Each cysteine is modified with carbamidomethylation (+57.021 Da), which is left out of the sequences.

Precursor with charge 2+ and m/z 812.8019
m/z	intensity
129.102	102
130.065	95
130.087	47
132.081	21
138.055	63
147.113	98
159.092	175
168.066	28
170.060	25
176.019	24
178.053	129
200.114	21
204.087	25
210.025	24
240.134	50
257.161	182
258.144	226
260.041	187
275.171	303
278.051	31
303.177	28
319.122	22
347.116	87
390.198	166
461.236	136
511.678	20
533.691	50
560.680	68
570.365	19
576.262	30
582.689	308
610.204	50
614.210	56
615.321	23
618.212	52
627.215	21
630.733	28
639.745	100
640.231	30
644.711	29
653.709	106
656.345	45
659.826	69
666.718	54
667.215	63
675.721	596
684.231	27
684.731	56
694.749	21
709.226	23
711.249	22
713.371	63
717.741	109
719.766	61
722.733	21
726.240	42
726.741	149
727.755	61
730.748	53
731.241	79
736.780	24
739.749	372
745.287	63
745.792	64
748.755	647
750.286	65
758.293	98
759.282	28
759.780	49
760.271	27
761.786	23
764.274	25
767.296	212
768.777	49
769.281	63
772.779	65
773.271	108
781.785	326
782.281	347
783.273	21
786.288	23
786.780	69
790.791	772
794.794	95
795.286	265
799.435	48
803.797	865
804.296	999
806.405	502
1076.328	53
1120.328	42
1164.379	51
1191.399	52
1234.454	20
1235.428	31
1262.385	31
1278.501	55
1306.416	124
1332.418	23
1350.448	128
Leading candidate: WCGTTQNYDADQK + a calcium ion in place of two protons (+37.947 Da) (site open) (confidence 90%)
From protein: Fibronectin (FN1, P02751)
Location: 445-457
Measured neutral mass: 1623.589 Da
Marked peaks:
147.113,y1
275.171,y2
390.198,y3
461.236,y4
614.210,y5
1278.501,y11
639.745,y11 2+
719.766,y12 2+
347.116,b2
1164.379,b9
1235.428,b10
1350.448,b11
129.102,y1-H2O
130.087,y1-NH3
257.161,y2-H2O
258.144,y2-NH3
630.733,y11-H2O 2+
711.249,y12-NH3 2+
1332.418,b11-H2O
319.122,a2
803.797,parent-H2O 2+
804.296,parent-NH3 2+
159.092,immonium W

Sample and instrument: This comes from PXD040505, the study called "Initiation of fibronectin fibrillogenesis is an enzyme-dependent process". Taxonomy: Homo sapiens. The proteins had been digested by trypsin. For these spectra the fragmentation method was HCD.